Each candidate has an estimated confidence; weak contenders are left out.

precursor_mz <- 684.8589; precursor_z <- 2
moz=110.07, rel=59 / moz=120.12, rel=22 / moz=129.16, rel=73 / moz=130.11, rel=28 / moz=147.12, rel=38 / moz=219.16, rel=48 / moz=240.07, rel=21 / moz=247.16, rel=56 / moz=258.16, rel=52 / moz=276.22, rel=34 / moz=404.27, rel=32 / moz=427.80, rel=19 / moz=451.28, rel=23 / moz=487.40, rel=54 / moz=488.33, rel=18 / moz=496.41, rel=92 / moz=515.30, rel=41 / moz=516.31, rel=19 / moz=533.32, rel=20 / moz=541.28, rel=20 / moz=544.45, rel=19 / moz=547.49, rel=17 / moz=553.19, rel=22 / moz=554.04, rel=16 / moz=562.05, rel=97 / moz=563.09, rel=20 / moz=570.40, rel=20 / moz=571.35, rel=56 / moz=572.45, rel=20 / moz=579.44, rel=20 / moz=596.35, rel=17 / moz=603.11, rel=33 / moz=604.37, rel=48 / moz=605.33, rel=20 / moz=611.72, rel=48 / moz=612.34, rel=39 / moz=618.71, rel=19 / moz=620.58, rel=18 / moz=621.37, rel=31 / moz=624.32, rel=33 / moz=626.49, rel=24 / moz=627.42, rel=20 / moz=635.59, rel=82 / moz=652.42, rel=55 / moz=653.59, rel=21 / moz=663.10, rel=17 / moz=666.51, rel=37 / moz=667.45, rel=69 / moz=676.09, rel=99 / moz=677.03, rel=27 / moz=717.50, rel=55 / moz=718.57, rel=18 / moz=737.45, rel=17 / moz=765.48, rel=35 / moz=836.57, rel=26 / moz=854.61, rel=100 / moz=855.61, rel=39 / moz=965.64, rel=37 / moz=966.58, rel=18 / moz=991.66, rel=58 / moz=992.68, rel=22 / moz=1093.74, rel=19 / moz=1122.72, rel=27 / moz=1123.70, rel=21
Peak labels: 854.61 is y7; 676.09 is p-H2O²⁺; 562.05 is y9²⁺; 496.41 is y8²⁺; 635.59 is y10²⁺; 129.16 is y1-H2O; 110.07 is imm(H); 991.66 is y8; 247.16 is b2; 717.50 is y6; 652.42 is b5; 604.37 is y5; 219.16 is a2; 515.30 is b4; 855.61 is y7 13C; 147.12 is y1; 965.64 is b8; 765.48 is b6; 276.22 is y2; 404.27 is y3; 1122.72 is y9; 836.57 is b7 or y7-H2O; 992.68 is y8 13C; 120.12 is imm(F); 1123.70 is y9 13C; 653.59 is b5 13C; 533.32 is y4; 605.33 is y5 13C; 1093.74 is b9; 427.80 is y7²⁺; 718.57 is y6 13C; 966.58 is b8 13C; 737.45 is a6; 547.49 is b9²⁺
Proposed sequence: VFMHHLAEKEK
Conf.: 99%
Runners-up: none in contention
Elemental formula: C62H97N17O16S | Monoisotopic mass: 1367.7020 Da | Error: +0.9 ppm | Backbone bonds with an ion: 10 of 10 | Protein match: Mitochondrial pyruvate carrier (TGME49_204370, A0A125YZA0) | Protein positions: 117-127 | Taxon: Toxoplasma gondii | Observed mass: 1367.703 Da

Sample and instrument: The sample comes from Toxoplasma gondii. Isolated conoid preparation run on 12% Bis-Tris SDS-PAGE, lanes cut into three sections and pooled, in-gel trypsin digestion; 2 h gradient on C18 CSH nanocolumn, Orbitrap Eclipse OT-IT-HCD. Protein digestion was performed with trypsin. MS used: Orbitrap Eclipse. Fragment tolerance: 0.5 m/z.